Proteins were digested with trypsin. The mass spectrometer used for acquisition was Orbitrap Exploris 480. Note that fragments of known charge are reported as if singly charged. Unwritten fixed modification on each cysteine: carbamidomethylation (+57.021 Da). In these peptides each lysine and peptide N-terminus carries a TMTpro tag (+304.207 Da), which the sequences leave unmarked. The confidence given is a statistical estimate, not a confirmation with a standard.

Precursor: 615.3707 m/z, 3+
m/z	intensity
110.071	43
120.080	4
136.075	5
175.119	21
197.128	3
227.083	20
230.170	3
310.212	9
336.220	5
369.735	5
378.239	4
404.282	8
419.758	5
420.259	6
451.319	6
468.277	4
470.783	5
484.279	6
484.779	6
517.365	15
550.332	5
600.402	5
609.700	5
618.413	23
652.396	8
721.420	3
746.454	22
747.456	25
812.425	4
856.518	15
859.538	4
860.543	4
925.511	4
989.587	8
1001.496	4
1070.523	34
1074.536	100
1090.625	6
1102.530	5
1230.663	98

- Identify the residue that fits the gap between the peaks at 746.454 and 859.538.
  The separation is 113.084, consistent with leucine or isoleucine (L/I) at residue mass 113.084.

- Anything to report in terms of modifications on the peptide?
  Negative.

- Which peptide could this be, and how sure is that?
  VLTHTEIPVIVYR [0.99]

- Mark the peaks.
  110.071 is imm H; 136.075 is imm Y; 175.119 is y1+; 310.212 is int IPV; 378.239 is b4++; 404.282 is b1+; 419.758 is b5-H2O++; 484.279 is b6-H2O++; 484.779 is b6-H2O++ iso1; 517.365 is b2+; 550.332 is y4+; 600.402 is b3-H2O+; 618.413 is b3+; 746.454 is y6+; 856.518 is b5+; 859.538 is y7+

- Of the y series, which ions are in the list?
  y1, y4, y6 and y7.